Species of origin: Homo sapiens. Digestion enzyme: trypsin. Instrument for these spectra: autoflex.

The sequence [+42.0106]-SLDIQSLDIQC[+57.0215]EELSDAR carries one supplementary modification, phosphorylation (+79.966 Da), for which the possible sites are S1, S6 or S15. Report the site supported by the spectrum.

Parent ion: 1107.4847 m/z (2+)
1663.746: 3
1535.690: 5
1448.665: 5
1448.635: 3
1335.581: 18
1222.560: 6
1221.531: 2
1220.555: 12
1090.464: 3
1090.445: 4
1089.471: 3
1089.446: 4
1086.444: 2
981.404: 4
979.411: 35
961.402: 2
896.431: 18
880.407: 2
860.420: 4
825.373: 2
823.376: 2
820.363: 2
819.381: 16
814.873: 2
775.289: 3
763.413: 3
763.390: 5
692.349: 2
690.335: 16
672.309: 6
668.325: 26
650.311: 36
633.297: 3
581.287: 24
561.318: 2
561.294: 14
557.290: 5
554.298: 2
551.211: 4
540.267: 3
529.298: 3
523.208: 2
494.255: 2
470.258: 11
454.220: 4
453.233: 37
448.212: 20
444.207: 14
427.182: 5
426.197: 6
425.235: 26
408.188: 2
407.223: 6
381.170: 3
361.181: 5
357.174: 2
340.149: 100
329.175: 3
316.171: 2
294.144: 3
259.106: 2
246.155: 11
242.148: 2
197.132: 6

The location is S1: [+42.0106]-S[+79.9663]LDIQSLDIQC[+57.0215]EELSDAR. b4+ at 551.211, y13+ at 1535.690 and y14+ at 1663.746 will fit S1 but will not fit S6. The ion evidence from y4+ at 448.212, y8+ at 979.411 and y11+ at 1335.581 matches a modified S1 and not a modification on S15.

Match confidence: 0.99
Peak identities: {"340.149": "b3-H3PO4+", "453.233": "b4-H3PO4+", "979.411": "y8+", "668.325": "b6-H3PO4+", "581.287": "b5-H3PO4+", "448.212": "y4+", "1335.581": "y11+", "896.431": "b8-H3PO4+", "690.335": "y6+", "819.381": "y7+", "561.294": "y5+", "444.207": "DIQS internal", "1220.555": "y10+", "246.155": "y2+", "470.258": "LDIQ internal", "361.181": "y3+", "1535.690": "y13+", "1448.665": "y12+", "551.211": "b4+", "1090.445": "y9-NH3+", "1090.464": "b9-NH3+", "1663.746": "y14+", "1089.471": "b9-H2O+", "242.148": "IQ internal", "880.407": "y15-NH3++", "823.376": "y14-H2O++", "357.174": "DIQ internal", "961.402": "y8-H2O+"}